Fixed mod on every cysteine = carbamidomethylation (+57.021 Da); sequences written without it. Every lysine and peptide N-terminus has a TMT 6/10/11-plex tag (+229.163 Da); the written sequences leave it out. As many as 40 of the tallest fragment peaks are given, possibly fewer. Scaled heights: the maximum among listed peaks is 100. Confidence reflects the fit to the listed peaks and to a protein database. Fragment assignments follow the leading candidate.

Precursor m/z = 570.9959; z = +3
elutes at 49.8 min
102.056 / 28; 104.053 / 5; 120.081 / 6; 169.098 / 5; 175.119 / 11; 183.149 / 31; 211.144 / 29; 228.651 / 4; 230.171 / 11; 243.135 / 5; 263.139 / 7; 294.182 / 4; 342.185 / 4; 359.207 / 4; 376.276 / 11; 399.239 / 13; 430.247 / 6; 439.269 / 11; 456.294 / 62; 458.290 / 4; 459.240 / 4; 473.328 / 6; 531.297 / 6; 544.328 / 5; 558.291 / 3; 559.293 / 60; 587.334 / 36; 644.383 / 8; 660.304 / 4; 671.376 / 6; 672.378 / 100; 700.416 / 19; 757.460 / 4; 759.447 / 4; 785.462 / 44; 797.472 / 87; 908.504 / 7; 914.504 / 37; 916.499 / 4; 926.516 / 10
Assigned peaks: 175.119 -> y1 +R, 456.294 -> y4 +PAI, 228.651 -> y4 2+, 587.334 -> y5 +M, 700.416 -> y6 +L, 797.472 -> y7 +P, 399.239 -> y7 2+, 926.516 -> y8 +E, 430.247 -> b2 +EA, 559.293 -> b3 +E, 672.378 -> b4 +L, 785.462 -> b5 +L, 914.504 -> b6 +E, 439.269 -> y4-NH3, 908.504 -> y8-H2O, 531.297 -> a3, 644.383 -> a4, 169.098 -> internal-PA, 183.149 -> internal-PL-CO, 211.144 -> internal-PL, 243.135 -> internal-EL, 342.185 -> internal-PLM, 102.056 -> Imm-E, 104.053 -> Imm-M, 230.171 -> cleaved tag
ID: EAELLEPLMPAIR [99%]
Modified residues: only the fixed ones | Monoisotopic mass: 1709.9589 Da | Error: +4.1 ppm | Bond coverage: 9 of 12 | Protein match: Coatomer subunit beta (Copb1, P23514) | Residues: 129-141 | Species: Rattus norvegicus | Order not fixed by the main ion series: E1-A2, P10-I12

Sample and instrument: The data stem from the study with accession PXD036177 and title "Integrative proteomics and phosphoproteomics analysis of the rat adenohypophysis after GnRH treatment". This one is from Rattus norvegicus. Sample conditions: material: adenohypophysis; multiplexed conditions: negative control and GnRH (gonadorelin) treated. enzyme=trypsin. Precursors were fragmented using HCD; instrument: Q Exactive HF.